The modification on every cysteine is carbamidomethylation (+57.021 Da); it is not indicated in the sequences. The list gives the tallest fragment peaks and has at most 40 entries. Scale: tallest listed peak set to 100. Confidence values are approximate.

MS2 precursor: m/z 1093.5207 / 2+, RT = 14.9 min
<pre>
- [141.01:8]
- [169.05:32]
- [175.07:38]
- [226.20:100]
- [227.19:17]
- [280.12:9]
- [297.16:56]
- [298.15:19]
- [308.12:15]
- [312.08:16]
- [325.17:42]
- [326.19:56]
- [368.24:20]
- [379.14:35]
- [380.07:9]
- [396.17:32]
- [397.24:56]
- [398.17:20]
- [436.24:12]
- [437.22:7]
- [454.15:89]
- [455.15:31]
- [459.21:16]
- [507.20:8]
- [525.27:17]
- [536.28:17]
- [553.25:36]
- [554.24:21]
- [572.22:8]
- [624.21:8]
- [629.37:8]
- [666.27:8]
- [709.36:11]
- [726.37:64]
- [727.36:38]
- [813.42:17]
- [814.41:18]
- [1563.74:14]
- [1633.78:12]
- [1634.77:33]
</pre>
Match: [Acetyl]-GEPAGVAGTMESPFSPGLFHR (very strong)
Modified residues: acetylation on the N-terminus | Molecular formula: C97H144N26O30S | Explained intensity: 57% | Bonds covered: 12 of 20 | Observed mass: 2185.027 Da | Residues the ladder does not order: G1-P3, G8-F14
Matched peaks:
y1	175.07
b3-H2O	308.12
y2	312.08
b3	326.19
b4-H2O	379.14
b4-H2O M+1	380.07
b4	397.24
b4 M+1	398.17
b5-H2O	436.24
b5	454.15
b5 M+1	455.15
y3	459.21
a6	525.27
b6	553.25
y4	572.22
b7	624.21
y5	629.37
y6-NH3	709.36
y6	726.37
y6 M+1	727.36
y7	813.42
y15	1633.78

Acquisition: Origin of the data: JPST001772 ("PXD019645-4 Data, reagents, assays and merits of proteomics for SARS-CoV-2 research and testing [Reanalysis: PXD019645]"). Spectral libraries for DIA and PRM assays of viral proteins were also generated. The digest was prepared with trypsin. These spectra were measured on Orbitrap Fusion Lumos. Expect fragment mass errors of up to 0.5 m/z.